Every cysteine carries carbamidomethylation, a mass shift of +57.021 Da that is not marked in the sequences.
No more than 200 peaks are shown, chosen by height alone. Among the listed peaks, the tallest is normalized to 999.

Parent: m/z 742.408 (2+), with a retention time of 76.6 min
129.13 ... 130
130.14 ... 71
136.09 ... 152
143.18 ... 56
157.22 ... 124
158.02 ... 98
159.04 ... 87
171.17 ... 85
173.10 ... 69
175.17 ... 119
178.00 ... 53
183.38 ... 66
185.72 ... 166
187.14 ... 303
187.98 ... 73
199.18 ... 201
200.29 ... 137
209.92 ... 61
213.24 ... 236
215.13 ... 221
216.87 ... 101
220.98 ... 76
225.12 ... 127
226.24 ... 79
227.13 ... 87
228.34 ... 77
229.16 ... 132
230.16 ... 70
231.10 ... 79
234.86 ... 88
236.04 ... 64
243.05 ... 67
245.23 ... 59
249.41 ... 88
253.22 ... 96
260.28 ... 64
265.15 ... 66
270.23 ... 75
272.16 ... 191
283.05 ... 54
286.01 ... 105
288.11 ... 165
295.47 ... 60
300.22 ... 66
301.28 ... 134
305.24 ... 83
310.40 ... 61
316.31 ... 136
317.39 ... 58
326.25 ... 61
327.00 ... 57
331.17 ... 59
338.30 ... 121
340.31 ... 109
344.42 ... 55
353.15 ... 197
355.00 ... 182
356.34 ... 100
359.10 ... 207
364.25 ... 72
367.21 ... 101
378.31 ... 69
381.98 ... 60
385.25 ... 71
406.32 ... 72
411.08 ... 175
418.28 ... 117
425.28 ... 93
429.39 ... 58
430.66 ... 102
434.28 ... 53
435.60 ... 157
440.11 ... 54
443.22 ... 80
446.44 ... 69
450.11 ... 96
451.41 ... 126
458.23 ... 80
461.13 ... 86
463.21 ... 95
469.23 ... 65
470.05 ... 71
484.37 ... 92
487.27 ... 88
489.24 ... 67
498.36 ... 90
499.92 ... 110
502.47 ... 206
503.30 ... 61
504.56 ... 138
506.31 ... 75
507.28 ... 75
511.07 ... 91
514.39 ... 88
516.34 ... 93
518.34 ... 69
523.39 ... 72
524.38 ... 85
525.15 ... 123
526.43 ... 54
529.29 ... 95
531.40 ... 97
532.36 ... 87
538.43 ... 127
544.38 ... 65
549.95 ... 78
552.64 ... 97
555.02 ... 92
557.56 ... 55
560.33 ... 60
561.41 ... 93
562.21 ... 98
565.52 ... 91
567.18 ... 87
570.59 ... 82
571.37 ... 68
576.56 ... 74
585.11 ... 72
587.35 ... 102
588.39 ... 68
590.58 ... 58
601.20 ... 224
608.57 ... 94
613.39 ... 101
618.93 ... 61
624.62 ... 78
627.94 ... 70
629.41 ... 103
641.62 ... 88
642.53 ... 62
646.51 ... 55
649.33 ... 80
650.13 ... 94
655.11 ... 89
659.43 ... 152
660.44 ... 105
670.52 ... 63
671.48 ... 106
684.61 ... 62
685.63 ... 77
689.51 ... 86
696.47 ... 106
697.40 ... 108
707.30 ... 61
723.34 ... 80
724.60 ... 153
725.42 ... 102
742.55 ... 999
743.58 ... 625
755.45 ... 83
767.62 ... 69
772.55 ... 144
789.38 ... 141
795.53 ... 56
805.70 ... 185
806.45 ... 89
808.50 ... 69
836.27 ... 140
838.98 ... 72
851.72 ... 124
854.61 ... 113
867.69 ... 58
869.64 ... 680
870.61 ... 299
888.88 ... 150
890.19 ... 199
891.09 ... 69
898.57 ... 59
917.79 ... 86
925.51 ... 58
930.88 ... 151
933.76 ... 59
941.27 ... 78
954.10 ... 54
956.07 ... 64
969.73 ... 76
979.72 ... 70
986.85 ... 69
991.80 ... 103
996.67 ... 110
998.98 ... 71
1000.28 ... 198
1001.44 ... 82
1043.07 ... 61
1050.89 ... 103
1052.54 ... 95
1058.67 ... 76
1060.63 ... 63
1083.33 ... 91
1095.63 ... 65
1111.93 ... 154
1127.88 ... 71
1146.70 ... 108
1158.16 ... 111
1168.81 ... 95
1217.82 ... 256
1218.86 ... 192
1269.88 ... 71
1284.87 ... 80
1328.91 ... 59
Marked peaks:
175.17  y(1)+ +R
359.10  y(3)+ +AL
487.27  y(4)+ +Q
659.43  y(6)+ +GD
772.55  y(7)+ +L
869.64  y(8)+ +P
1168.81  y(11)+ +GEL
1269.88  y(12)+ +T
215.13  b(2)+ +TL
316.31  b(3)+ +T
502.47  b(5)+ +GE
484.37  b(5)-H2O+
187.14  a(2)+
288.11  y(2)+ or a(3)+
503.30  b(5)+ M+1
870.61  y(8)+ M+1
Proposed peptide: TLTGELPLGDQALR 99%
PTMs: none
Elemental formula: C64H110N18O22
Calculated monoisotopic mass: 1482.8042 Da
Matched intensity: 14%
Cleavages seen: 9 of 13
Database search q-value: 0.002
Source protein: DUF4132 domain-containing protein (DR_A0166, Q9RYY7)
Organism: Deinococcus radiodurans
Measured neutral mass: 1482.801 Da

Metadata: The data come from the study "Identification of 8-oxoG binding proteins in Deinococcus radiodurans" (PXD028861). The biological source of the sample is Deinococcus radiodurans R1 = ATCC 13939 = DSM 20539. Lysates were pulled down with biotinylated 8-oxoG or unmodified 24-mer RNA on streptavidin beads and eluted with high salt. The eluate was run briefly into SDS-PAGE and digested with trypsin in-gel. LC-MS/MS on Orbitrap, with Sequest HT spectral counting. Sample details: strain: R1 (ATCC 13939); material: whole-cell lysate; genotype: wild type; treatment: 8-oxoG-modified RNA bait; medium: TGY; time: harvested at OD600 0.8; extract: RNA affinity pull-down eluate. The protease here was trypsin. Which fragmentation method? HCD. MS2 resolution: low (0.5 m/z tolerance).